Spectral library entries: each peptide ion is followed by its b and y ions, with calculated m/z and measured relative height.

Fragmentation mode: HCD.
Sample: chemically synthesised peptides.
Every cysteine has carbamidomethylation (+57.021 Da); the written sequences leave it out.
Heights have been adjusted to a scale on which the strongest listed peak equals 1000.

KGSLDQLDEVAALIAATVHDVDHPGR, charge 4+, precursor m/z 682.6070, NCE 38
175.119=111 <y1>,
232.140=45 <y2>,
329.193=429 <y3>,
386.240=64 <b4>,
429.222=84 <b8^2>,
463.241=28 <y13^3>,
466.252=1000 <y4>,
466.720=424 <y8^2>,
493.743=173 <b9^2>,
501.267=96 <b5>,
516.255=117 <y9^2>,
543.277=172 <b10^2>,
566.778=187 <y10^2>,
578.796=133 <b11^2>,
581.279=94 <y5>,
602.297=301 <y11^2>,
614.314=97 <b12^2>,
629.325=270 <b6>,
637.815=694 <y12^2>,
680.347=223 <y6>,
694.357=467 <y13^2>,
742.409=267 <b7>,
750.900=212 <y14^2>,
786.418=213 <y15^2>,
795.374=399 <y7>,
821.937=132 <y16^2>,
857.436=327 <b8>,
932.433=594 <y8>,
986.479=982 <b9>,
1031.502=193 <y9>,
1085.547=219 <b10>,
1132.549=136 <y10>,
1156.584=133 <b11>,
1203.587=126 <y11>,
1227.622=227 <b12>,
1274.624=169 <y12>,
1340.706=67 <b13>,
1387.708=68 <y13>

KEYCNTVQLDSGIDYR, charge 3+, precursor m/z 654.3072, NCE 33
175.119=267 <y1>,
211.108=15 <b3^2>,
258.145=46 <b2>,
338.182=1000 <y2>,
348.145=22 <b5^2>,
398.668=282 <b6^2>,
421.208=79 <b3>,
448.203=21 <b7^2>,
453.209=150 <y3>,
512.232=13 <b8^2>,
533.762=8 <y9^2>,
566.293=56 <y4>,
581.239=80 <b4>,
623.315=255 <y5>,
695.282=98 <b5>,
710.347=468 <y6>,
796.329=236 <b6>,
825.374=420 <y7>,
895.398=153 <b7>,
938.458=242 <y8>,
1023.456=83 <b8>,
1066.516=174 <y9>

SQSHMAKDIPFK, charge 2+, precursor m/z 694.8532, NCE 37
147.113=773 <y1>,
216.098=284 <b2>,
294.181=320 <y2>,
391.234=1000 <y3>,
440.189=259 <b4>,
504.318=185 <y4>,
543.792=119 <y9^2>,
571.229=277 <b5>,
642.266=193 <b6>,
885.388=250 <b8>,
949.518=148 <y8>,
998.472=255 <b9>

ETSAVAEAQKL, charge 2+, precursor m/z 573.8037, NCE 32
132.102=50 <y1>,
231.098=144 <b2>,
260.197=409 <y2>,
318.130=45 <b3>,
379.724=28 <y7^2>,
388.255=92 <y3>,
389.167=98 <b4>,
459.293=262 <y4>,
488.235=22 <b5>,
559.272=20 <b6>,
588.335=286 <y5>,
659.372=1000 <y6>,
758.441=471 <y7>,
829.478=174 <y8>,
916.510=420 <y9>,
1017.557=27 <y10>

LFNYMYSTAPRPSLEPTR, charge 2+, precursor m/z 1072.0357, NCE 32
175.119=460 <y1>,
261.160=103 <b2>,
373.219=1000 <y3>,
375.203=344 <b3>,
502.262=78 <y4>,
526.796=110 <y9^2>,
538.266=164 <b4>,
562.315=130 <y10^2>,
669.307=101 <b5>,
799.431=354 <y7>,
884.938=128 <y15^2>,
941.959=80 <y16^2>,
1015.494=114 <y17^2>,
1344.641=118 <b11>,
1474.765=67 <y13>,
1641.809=91 <b14>,
1770.852=275 <b15>

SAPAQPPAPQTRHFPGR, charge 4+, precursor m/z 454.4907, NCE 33
159.076=138 <b2>,
175.119=119 <y1>,
232.140=20 <y2>,
327.166=26 <b4>,
329.193=158 <y3>,
365.865=168 <y9^3>,
421.895=47 <y11^3>,
435.738=73 <y7^2>,
454.246=500 <y12^3>,
455.225=114 <b5>,
476.262=44 <y4>,
499.768=109 <y8^2>,
548.294=1000 <y9^2>,
583.812=167 <y10^2>,
613.320=58 <y5>,
632.339=790 <y11^2>,
680.865=743 <y12^2>,
744.895=23 <y13^2>,
780.413=52 <y14^2>

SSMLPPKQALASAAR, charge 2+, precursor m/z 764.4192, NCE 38
175.071=49 <b2>,
175.119=335 <y1>,
306.112=137 <b3>,
371.202=26 <b7^2>,
419.196=30 <b4>,
458.272=25 <y9^2>,
475.262=68 <y5>,
506.799=157 <y10^2>,
555.325=617 <y11^2>,
588.346=54 <y6>,
659.383=152 <y7>,
741.396=31 <b7>,
787.442=217 <y8>,
915.537=84 <y9>,
1012.590=388 <y10>,
1109.643=1000 <y11>,
1222.727=41 <y12>,
1353.767=31 <y13>

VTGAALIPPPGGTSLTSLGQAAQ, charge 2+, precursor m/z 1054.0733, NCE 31
147.076=223 <y1>,
201.123=100 <b2>,
218.114=127 <y2>,
258.145=44 <b3>,
289.151=65 <y3>,
329.182=76 <b4>,
400.219=244 <b5>,
513.303=1000 <b6>,
626.387=365 <b7>,
1287.654=59 <y14>,
1384.707=120 <y15>,
1481.759=442 <y16>

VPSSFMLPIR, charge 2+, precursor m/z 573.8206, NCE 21
175.119=28 <y1>,
197.128=101 <b2>,
284.160=33 <b3>,
371.193=32 <b4>,
385.256=118 <y3>,
498.340=82 <y4>,
518.261=26 <b5>,
524.286=1000 <y9^2>,
629.380=138 <y5>,
762.385=30 <b7>,
776.449=71 <y6>,
863.481=70 <y7>,
950.513=278 <y8>,
1047.566=33 <y9>

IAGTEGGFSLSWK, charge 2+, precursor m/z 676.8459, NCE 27
147.113=102 <y1>,
185.128=654 <b2>,
242.150=197 <b3>,
333.192=135 <y2>,
343.198=143 <b4>,
420.224=269 <y3>,
472.240=84 <b5>,
505.751=33 <y9^2>,
529.262=14 <b6>,
533.308=86 <y4>,
556.275=62 <y10^2>,
584.785=117 <y11^2>,
586.283=4 <b7>,
733.352=13 <b8>,
767.409=123 <y6>,
820.384=16 <b9>,
824.430=226 <y7>,
881.452=1000 <y8>,
933.468=13 <b10>,
1010.494=604 <y9>,
1020.500=9 <b11>,
1111.542=163 <y10>,
1168.563=994 <y11>,
1206.579=8 <b12>,
1239.600=343 <y12>